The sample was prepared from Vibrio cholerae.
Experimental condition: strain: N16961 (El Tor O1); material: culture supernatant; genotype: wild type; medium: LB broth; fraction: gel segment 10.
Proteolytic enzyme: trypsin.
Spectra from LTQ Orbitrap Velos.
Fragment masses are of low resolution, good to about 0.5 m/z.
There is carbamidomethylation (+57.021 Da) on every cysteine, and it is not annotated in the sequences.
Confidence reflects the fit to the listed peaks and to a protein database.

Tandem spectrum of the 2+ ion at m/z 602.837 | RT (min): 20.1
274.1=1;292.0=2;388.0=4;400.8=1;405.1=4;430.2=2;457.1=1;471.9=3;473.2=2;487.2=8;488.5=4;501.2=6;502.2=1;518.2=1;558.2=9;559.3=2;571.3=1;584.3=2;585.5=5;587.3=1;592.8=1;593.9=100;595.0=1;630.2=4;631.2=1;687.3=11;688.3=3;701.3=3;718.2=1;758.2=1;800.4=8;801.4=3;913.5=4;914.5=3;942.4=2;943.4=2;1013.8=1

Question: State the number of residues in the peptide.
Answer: Its length is 11 residues.

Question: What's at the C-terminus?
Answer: Arginine, R.

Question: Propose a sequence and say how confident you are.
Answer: QYIIEAGGVVR (99%)

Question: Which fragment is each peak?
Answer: 292.0 -> b2+, 388.0 -> b3-NH3+, 405.1 -> b3+, 430.2 -> y4+, 487.2 -> y5+, 501.2 -> b4-NH3+, 502.2 -> b4-NH3+ isotope, 558.2 -> y6+, 559.3 -> y6+ isotope, 593.9 -> parent-H2O++, 630.2 -> b5-NH3+, 631.2 -> b5-NH3+ isotope, 687.3 -> y7+, 688.3 -> y7+ isotope, 701.3 -> b6-NH3+, 800.4 -> y8+, 801.4 -> y8+ isotope

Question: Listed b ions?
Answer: b2 and b3.

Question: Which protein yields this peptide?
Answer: C4-dicarboxylate-binding periplasmic protein DctP (dctP, Q9KQR9), residues 283 to 293.

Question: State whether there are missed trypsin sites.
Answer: Zero missed sites.

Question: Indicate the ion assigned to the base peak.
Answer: m/z: 593.9 | Ion: parent-H2O++ | Description: the whole peptide after loss of water